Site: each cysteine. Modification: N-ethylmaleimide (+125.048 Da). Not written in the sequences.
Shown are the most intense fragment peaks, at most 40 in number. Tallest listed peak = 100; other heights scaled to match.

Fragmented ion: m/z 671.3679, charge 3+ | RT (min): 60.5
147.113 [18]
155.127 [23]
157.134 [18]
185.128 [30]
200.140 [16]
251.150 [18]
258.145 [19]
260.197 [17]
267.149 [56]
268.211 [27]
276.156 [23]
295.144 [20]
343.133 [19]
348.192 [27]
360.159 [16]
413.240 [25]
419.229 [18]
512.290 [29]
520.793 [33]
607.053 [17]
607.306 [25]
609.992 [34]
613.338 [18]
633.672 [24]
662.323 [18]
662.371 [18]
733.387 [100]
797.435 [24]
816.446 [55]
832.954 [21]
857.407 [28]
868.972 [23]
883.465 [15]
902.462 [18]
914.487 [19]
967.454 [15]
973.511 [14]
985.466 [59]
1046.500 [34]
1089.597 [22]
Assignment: LAYAKPNVDTPRPAIEEK
Assignment confidence: 0.90
Competing matches: nothing close
Elemental formula: C90H146N24O28 | Monoisotopic mass: 2011.0738 Da | Precursor mass error: +4.0 ppm | Backbone bonds with an ion: 8 of 17 | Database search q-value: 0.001 | Species: Drosophila melanogaster | Observed mass: 2011.082 Da | Residues whose order the peaks leave open: P6-D9, T10-E16
Identified fragments: {"y1": 147.113, "a2": 157.134, "b2": 185.128, "y2-H2O": 258.145, "y2": 276.156, "b3": 348.192, "b4": 419.229, "y9 2+": 520.793, "y16 3+": 609.992, "y17 3+": 633.672, "y13 2+": 733.387, "y14 2+": 797.435, "y15 2+": 832.954, "b16 2+": 868.972, "y16 2+": 914.487}

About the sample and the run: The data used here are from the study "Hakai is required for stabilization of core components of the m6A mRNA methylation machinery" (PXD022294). Sample from Drosophila melanogaster. Recorded for this sample: strain: S2R+; material: cells; silac mix: Hakai knockdown (heavy) vs lacZ control knockdown (light), forward. Proteolysis: trypsin. The fragmentation method was HCD, and the measurements were made on Q Exactive Plus.